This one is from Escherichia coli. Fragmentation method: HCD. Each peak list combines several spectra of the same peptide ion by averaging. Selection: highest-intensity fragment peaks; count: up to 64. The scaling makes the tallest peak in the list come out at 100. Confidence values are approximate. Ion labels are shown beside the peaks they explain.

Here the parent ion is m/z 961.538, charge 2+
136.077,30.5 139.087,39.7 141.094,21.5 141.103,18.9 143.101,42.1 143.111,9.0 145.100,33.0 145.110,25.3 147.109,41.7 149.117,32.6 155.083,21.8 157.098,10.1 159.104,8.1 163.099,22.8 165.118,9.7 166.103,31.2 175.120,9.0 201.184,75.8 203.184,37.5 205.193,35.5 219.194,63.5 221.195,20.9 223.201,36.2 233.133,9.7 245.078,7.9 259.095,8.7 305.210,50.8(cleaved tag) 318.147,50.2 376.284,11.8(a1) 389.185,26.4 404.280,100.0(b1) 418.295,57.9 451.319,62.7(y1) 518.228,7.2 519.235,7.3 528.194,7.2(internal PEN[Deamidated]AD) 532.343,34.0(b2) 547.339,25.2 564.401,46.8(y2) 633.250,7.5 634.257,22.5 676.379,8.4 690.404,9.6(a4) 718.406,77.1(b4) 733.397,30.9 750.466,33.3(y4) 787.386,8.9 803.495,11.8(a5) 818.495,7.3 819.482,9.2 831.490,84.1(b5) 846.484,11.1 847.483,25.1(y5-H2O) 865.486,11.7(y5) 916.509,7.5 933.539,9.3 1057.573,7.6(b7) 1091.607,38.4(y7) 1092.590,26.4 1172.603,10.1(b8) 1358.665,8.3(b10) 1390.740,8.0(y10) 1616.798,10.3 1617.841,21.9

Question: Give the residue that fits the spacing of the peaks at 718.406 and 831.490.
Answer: A gap of 113.084 fits leucine or isoleucine (L/I), residue mass 113.084.

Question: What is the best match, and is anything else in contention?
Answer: [iTRAQ8plex]-VQGEIPEN[Deamidated]ADLK[iTRAQ8plex]
Conf.: very high, 99%

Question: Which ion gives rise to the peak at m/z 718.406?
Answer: The peak at m/z 718.406 is the ion b4, which here means the first 4 residues (VQGE), charge 1+.

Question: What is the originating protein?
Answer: 33 kDa chaperonin (hslO, P0A6Y5), residues 94 to 105.

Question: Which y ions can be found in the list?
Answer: y1, y2, y4, y5, y7 and y10.

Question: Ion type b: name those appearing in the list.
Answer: b1, b2, b4, b5, b7, b8 and b10.